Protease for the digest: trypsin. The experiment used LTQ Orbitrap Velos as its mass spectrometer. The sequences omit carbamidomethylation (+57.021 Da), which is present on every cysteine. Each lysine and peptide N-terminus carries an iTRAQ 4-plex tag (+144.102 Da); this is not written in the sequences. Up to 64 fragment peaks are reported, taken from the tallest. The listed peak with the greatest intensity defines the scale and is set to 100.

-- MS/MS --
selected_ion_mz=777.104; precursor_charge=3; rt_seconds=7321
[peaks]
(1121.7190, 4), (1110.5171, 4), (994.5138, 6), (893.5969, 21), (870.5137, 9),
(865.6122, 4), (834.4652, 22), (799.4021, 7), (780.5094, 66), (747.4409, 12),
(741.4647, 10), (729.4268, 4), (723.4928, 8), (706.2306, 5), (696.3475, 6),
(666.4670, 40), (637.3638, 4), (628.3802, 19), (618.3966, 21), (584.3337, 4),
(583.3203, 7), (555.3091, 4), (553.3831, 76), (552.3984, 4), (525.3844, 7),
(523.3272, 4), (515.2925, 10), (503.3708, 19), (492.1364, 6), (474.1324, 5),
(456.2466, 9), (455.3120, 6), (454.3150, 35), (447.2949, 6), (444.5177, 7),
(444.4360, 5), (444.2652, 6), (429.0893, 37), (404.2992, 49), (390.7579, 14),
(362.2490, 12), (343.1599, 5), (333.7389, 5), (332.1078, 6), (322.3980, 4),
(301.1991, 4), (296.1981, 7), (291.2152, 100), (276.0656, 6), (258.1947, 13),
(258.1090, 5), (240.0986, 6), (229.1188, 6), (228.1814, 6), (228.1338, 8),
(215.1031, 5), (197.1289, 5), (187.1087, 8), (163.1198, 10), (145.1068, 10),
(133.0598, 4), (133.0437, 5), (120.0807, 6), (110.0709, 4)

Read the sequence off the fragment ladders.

The precursor at m/z 777.104 with charge 3+ has a neutral mass of 2328.290 Da.

y series, C-terminal residue first, counted from water plus a proton (19.018):
y1 291.2152: +272.1974 = K(+144.10)
y2 404.2992: +113.0840 = L/I
y3 503.3708: +99.0716 = V
y4 618.3966: +115.0258 = D
y5 747.4409: +129.0443 = E
y6 834.4652: +87.0243 = S
y7 994.5138: +160.0486 = C(+57.02)
What remains between the final y ion and the whole peptide (MH+)? 1334.78 = a gap, not read here

Starting from a proton (1.007), the b series reads from the N-terminus:
b1 258.1947: +257.1874 = L/I with the terminal +144.10
b3 454.3150: +196.1203 = a gap that could be P + V
b4 553.3831: +99.0681 = V
b5 666.4670: +113.0839 = L/I
b6 723.4928: +57.0258 = G
b7 780.5094: +57.0166 = G
b8 893.5969: +113.0875 = L/I
b10 1121.7190: +228.1221 = a gap that could be D + L/I, or E + V

From b 1121.7190, y 994.5138 and the neutral mass: 214.07 = a gap, not read here

So far the sequence reads L(196.1203 Da)VLGGL(228.1221 Da)(214.07 Da)CSEDVLK, with masses in place of the unread parts. L stands for leucine or isoleucine, which have the same mass.

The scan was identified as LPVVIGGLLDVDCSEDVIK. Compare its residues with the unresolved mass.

196.1203 Da is PV, whose residues add up to 196.121.
228.1221 Da is LD, whose residues add up to 228.111.
214.07 Da is VD, whose residues add up to 214.095.
Its calculated mass is 2328.285 Da, and the precursor gives 2328.290.

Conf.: high
What each peak is:
imm(C(cam))	133.04
internal-DV-CO	187.11
internal-PV	197.13
internal-DV	215.10
internal-IGG	228.13
internal-LD	229.12
b1	258.19
internal-DC	276.07
y1	291.22
internal-PVV	296.20
internal-SED	332.11
y2	404.30
b3	454.32
y3	503.37
internal-PVVIGG	523.33
b4	553.38
y4	618.40
b5	666.47
b6	723.49
y5-H2O	729.43
y5	747.44
b7	780.51
y6	834.47
b8	893.60
y7	994.51
b10	1121.72